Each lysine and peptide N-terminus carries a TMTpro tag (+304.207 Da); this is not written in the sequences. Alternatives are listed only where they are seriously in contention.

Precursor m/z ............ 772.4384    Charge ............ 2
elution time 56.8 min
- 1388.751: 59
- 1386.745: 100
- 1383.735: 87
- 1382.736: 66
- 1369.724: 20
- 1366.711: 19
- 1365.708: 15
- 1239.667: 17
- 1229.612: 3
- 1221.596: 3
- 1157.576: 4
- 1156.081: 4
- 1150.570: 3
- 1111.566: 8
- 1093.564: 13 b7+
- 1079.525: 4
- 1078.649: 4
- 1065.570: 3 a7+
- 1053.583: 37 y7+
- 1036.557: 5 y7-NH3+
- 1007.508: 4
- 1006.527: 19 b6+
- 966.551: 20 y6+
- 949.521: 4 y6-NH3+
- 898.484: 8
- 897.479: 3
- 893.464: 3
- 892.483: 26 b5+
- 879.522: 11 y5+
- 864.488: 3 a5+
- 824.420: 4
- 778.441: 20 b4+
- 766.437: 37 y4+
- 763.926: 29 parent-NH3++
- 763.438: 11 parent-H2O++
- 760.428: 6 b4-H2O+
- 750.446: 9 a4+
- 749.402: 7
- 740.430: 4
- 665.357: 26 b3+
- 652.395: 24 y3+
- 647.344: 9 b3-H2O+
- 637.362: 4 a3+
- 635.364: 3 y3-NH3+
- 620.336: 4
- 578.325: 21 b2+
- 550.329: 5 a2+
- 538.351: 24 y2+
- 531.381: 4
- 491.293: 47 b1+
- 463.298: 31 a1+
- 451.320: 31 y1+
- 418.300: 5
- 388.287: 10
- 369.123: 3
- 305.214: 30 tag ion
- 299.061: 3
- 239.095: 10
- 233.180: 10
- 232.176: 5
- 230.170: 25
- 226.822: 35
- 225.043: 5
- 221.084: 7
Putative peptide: WSSLNNSK 99%
Modifications: only the fixed ones | Chemical formula: C56[13C]14H112N14[15N]4O20 | Monoisotopic mass: 1542.8651 Da | Error: -1.9 ppm | Matched intensity: 47% | From protein: Putative lipoprotein (Bd2031, Q6MLH9) | Position in protein: 26-33 | Organism: Bdellovibrio bacteriovorus | Measured neutral mass: 1542.862 Da | Stretches of unproven order: none

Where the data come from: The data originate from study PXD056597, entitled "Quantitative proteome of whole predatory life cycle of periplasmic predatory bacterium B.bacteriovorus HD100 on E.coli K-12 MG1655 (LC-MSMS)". The sample was prepared from Bdellovibrio bacteriovorus HD100. Recorded for this sample: strain: HD100 and K-12 MG1655; material: cell pellet; genotype: wild type; medium: Ca/HEPES buffer. The peptides result from digestion with trypsin. The measurements were made on Orbitrap Fusion Lumos.